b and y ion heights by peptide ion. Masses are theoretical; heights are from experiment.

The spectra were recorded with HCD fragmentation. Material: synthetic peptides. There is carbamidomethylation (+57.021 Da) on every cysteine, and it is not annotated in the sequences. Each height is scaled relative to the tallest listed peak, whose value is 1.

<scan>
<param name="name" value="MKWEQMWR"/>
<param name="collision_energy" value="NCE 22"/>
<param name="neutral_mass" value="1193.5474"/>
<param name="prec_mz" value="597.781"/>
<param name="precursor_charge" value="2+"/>
<mz_array>260.143 446.222 532.261 620.297 749.340 935.419</mz_array>
<intensity_array>0.38 0.08 0.23 0.15 0.23 1.00</intensity_array>
<ion>"b_2" "b_3" "y_7²⁺" "y_4" "y_5" "y_6"</ion>
</scan>

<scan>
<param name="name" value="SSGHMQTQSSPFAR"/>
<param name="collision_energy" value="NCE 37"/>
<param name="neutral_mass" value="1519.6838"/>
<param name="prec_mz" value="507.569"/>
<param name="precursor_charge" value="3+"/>
<mz_array>175.071 175.119 245.642 246.156 289.158 314.629 365.153 369.152 393.224 490.277 500.192 577.309 664.341 729.298 792.400 857.357 893.448 1021.506</mz_array>
<intensity_array>0.10 0.30 0.27 0.09 0.02 0.02 0.05 0.23 0.28 1.00 0.20 0.30 0.71 0.08 0.08 0.03 0.03 0.02</intensity_array>
<ion>"b_2" "y_1" "y_4²⁺" "y_2" "y_5²⁺" "b_6²⁺" "b_7²⁺" "b_4" "y_3" "y_4" "b_5" "y_5" "y_6" "b_7" "y_7" "b_8" "y_8" "y_9"</ion>
</scan>

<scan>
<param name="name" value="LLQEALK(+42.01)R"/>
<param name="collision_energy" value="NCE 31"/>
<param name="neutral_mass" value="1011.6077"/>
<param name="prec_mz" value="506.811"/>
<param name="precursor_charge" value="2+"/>
<mz_array>175.119 227.175 265.176 345.224 355.234 393.727 450.269 458.309 484.277 529.346 658.388 786.447 899.531</mz_array>
<intensity_array>0.12 0.20 0.05 0.19 0.07 0.08 0.04 0.19 0.02 0.40 0.68 1.00 0.12</intensity_array>
<ion>"y_1" "b_2" "y_4²⁺" "y_2" "b_3" "y_6²⁺" "y_7²⁺" "y_3" "b_4" "y_4" "y_5" "y_6" "y_7"</ion>
</scan>

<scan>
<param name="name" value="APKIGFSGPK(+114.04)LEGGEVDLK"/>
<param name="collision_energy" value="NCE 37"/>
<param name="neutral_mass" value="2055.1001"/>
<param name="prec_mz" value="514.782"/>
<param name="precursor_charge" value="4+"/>
<mz_array>147.113 169.097 237.650 260.197 297.192 307.687 375.224 410.276 467.298 474.292 485.265 549.309 561.302 603.335 614.366 649.851 660.356 670.372 678.362 701.398 717.378 758.420 846.420 855.472 959.504 1201.642 1355.717</mz_array>
<intensity_array>0.48 0.12 0.01 1.00 0.09 0.02 0.45 0.10 0.13 0.41 0.08 0.03 0.02 0.14 0.20 0.28 0.18 0.03 0.06 0.08 0.69 0.16 0.43 0.02 0.27 0.03 0.02</intensity_array>
<ion>"y_1" "b_2" "y_4²⁺" "y_2" "b_3" "b_6²⁺" "y_3" "b_4" "b_5" "y_4" "b_14³⁺" "b_10²⁺" "b_16³⁺" "y_5" "b_6" "y_11²⁺" "y_6" "b_12²⁺" "y_12²⁺" "b_7" "y_7" "b_8" "y_8" "b_9" "y_9" "y_10" "y_12"</ion>
</scan>

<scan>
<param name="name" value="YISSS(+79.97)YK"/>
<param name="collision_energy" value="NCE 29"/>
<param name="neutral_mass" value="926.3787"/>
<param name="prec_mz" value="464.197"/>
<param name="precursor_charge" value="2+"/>
<mz_array>147.113 277.155 310.176 364.187 477.174 651.239 764.323</mz_array>
<intensity_array>0.26 0.24 0.66 0.04 0.04 1.00 0.18</intensity_array>
<ion>"y_1" "b_2" "y_2" "b_3" "y_3" "y_5" "y_6"</ion>
</scan>

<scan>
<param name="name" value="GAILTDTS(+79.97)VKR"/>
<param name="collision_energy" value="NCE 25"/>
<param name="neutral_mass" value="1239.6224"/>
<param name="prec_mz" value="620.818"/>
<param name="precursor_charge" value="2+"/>
<mz_array>129.066 175.119 242.150 303.214 355.234 402.282 443.705 456.282 500.247 556.789 569.281 571.309 592.308 670.328 672.356 785.355 886.403 999.487 1066.518 1112.571</mz_array>
<intensity_array>0.02 0.15 1.00 0.08 0.32 0.08 0.14 0.15 0.55 0.40 0.07 0.11 0.04 0.17 0.03 0.32 0.99 0.47 0.01 0.03</intensity_array>
<ion>"b_2" "y_1" "b_3" "y_2" "b_4" "y_3" "y_7²⁺" "b_5" "y_8²⁺" "y_9²⁺" "y_4" "b_6" "y_10²⁺" "y_5" "b_7" "y_6" "y_7" "y_8" "b_10" "y_9"</ion>
</scan>

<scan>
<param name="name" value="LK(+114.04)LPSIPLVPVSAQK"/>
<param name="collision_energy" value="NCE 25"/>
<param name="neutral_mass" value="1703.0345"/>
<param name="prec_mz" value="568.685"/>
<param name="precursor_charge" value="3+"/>
<mz_array>147.113 315.184 356.229 364.719 383.745 432.271 433.241 469.313 469.787 488.813 532.309 538.347 629.362 653.398 728.430 766.482 841.514 938.567 976.619 1075.687</mz_array>
<intensity_array>0.01 0.24 0.03 0.04 0.02 0.31 0.03 0.05 0.72 0.10 0.02 0.05 1.00 0.15 0.19 0.64 0.08 0.21 0.15 0.07</intensity_array>
<ion>"y_1" "y_6²⁺" "b_2" "y_7²⁺" "b_6²⁺" "b_7²⁺" "y_4" "b_3" "y_9²⁺" "b_8²⁺" "y_5" "b_9²⁺" "y_6" "b_5" "y_7" "b_6" "y_8" "y_9" "b_8" "b_9"</ion>
</scan>

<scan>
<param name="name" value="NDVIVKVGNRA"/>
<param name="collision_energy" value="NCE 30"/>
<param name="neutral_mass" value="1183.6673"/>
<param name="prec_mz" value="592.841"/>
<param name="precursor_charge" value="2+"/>
<mz_array>230.077 322.696 329.146 360.199 372.230 417.220 428.772 442.230 478.306 516.289 535.819 541.298 548.317 644.384 743.452 768.461 856.536 955.605</mz_array>
<intensity_array>0.51 0.06 1.00 0.04 0.05 0.38 0.16 0.41 0.43 0.44 0.10 0.11 0.05 0.64 0.83 0.10 0.60 0.09</intensity_array>
<ion>"b_2" "y_6²⁺" "b_3" "y_3" "y_7²⁺" "y_4" "y_8²⁺" "b_4" "y_9²⁺" "y_5" "y_10²⁺" "b_5" "b_10²⁺" "y_6" "y_7" "b_7" "y_8" "y_9"</ion>
</scan>

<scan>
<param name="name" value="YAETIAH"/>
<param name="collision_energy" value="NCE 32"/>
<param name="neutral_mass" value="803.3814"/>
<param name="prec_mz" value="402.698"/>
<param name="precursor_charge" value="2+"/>
<mz_array>156.077 227.114 235.108 340.198 364.150 441.246 570.288 641.325</mz_array>
<intensity_array>1.00 0.72 0.19 0.11 0.02 0.16 0.16 0.22</intensity_array>
<ion>"y_1" "y_2" "b_2" "y_3" "b_3" "y_4" "y_5" "y_6"</ion>
</scan>